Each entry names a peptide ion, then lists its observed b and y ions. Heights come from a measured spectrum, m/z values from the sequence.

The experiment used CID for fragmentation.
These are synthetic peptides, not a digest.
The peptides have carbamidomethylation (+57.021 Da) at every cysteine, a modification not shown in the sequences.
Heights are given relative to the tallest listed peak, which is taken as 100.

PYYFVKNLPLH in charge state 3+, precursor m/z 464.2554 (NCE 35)
156.077: 43 (y1)
183.610: 6 (y3²⁺)
261.123: 23 (b2)
269.161: 7 (y2)
297.174: 4 (y5²⁺)
361.221: 16 (y6²⁺)
366.214: 60 (y3)
399.713: 5 (b6²⁺)
410.756: 7 (y7²⁺)
424.187: 17 (b3)
456.734: 3 (b7²⁺)
479.298: 18 (y4)
484.290: 21 (y8²⁺)
513.276: 8 (b8²⁺)
561.803: 12 (b9²⁺)
565.821: 80 (y9²⁺)
571.255: 33 (b4)
593.341: 66 (y5)
618.345: 18 (b10²⁺)
647.353: 100 (y10²⁺)
670.324: 38 (b5)
721.436: 11 (y6)
798.419: 9 (b6)
820.504: 7 (y7)
912.461: 2 (b7)
967.572: 3 (y8)
1025.546: 4 (b8)
1122.598: 1 (b9)

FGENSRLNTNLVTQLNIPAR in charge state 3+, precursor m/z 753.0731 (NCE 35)
343.209: 48 (y3)
406.243: 1 (y7²⁺)
448.183: 2 (b4)
456.293: 15 (y4)
456.767: 8 (y8²⁺)
459.725: 5 (b8²⁺)
506.301: 2 (y9²⁺)
510.249: 1 (b9²⁺)
535.215: 2 (b5)
562.843: 1 (y10²⁺)
567.270: 4 (b10²⁺)
570.336: 34 (y5)
623.812: 14 (b11²⁺)
670.388: 4 (y12²⁺)
673.347: 33 (b12²⁺)
683.420: 22 (y6)
691.316: 4 (b6)
723.870: 11 (b13²⁺)
727.410: 3 (y13²⁺)
783.952: 2 (y14²⁺)
787.900: 11 (b14²⁺)
804.400: 2 (b7)
811.478: 13 (y7)
844.442: 22 (b15²⁺)
901.463: 18 (b16²⁺)
905.518: 3 (y16²⁺)
912.526: 43 (y8)
918.443: 5 (b8)
958.005: 100 (b17²⁺)
962.540: 1 (y17²⁺)
1011.595: 15 (y9)
1019.490: 2 (b9)
1042.050: 3 (b19²⁺)
1055.572: 2 (y19²⁺)
1124.679: 1 (y10)
1133.533: 2 (b10)
1246.617: 6 (b11)
1345.686: 5 (b12)

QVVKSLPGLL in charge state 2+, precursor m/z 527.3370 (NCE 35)
228.134: 9 (b2)
245.186: 3 (y2)
302.207: 2 (y3)
327.203: 4 (b3)
328.211: 2 (b6²⁺)
376.737: 1 (b7²⁺)
399.260: 100 (y4)
405.248: 3 (b8²⁺)
413.773: 5 (y8²⁺)
455.298: 6 (b4)
461.790: 74 (b9²⁺)
463.308: 5 (y9²⁺)
512.344: 19 (y5)
542.330: 2 (b5)
599.376: 7 (y6)
655.414: 28 (b6)
727.471: 12 (y7)
752.466: 1 (b7)
809.488: 4 (b8)
826.540: 30 (y8)
922.572: 5 (b9)

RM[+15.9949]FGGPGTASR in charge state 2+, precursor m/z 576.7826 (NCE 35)
175.119: 44 (y1)
262.151: 20 (y2)
304.144: 16 (b2)
333.188: 60 (y3)
360.168: 4 (b7²⁺)
410.692: 20 (b8²⁺)
451.212: 8 (b3)
489.727: 12 (b10²⁺)
491.257: 8 (y5)
498.732: 68 (y10²⁺)
508.234: 8 (b4)
565.255: 24 (b5)
588.310: 32 (y6)
662.308: 8 (b6)
702.353: 32 (y8)
820.377: 16 (b8)
849.421: 64 (y9)
891.414: 48 (b9)
978.446: 56 (b10)
996.457: 100 (y10)

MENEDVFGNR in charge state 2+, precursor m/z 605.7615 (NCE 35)
175.119: 3 (y1)
261.090: 24 (b2)
289.162: 5 (y2)
346.183: 44 (y3)
354.177: 1 (y6²⁺)
375.133: 13 (b3)
418.698: 2 (y7²⁺)
475.720: 19 (y8²⁺)
493.252: 100 (y4)
504.176: 20 (b4)
540.241: 13 (y9²⁺)
592.320: 28 (y5)
619.203: 15 (b5)
707.347: 53 (y6)
718.271: 33 (b6)
836.390: 24 (y7)
865.340: 19 (b7)
922.361: 4 (b8)
950.433: 94 (y8)
1036.404: 5 (b9)
1079.475: 10 (y9)

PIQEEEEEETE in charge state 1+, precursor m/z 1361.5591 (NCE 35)
468.245: 4 (b4)
597.288: 10 (b5)
726.330: 18 (b6)
855.373: 38 (b7)
894.321: 2 (y7)
984.416: 58 (b8)
1023.364: 2 (y8)
1113.458: 100 (b9)
1151.422: 6 (y9)
1214.506: 76 (b10)
1264.506: 1 (y10)

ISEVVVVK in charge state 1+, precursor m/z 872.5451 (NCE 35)
246.181: 2 (y2)
330.166: 8 (b3)
345.250: 31 (y3)
429.234: 32 (b4)
444.318: 24 (y4)
528.303: 88 (b5)
543.386: 25 (y5)
627.371: 100 (b6)
672.429: 9 (y6)
726.440: 23 (b7)
759.461: 5 (y7)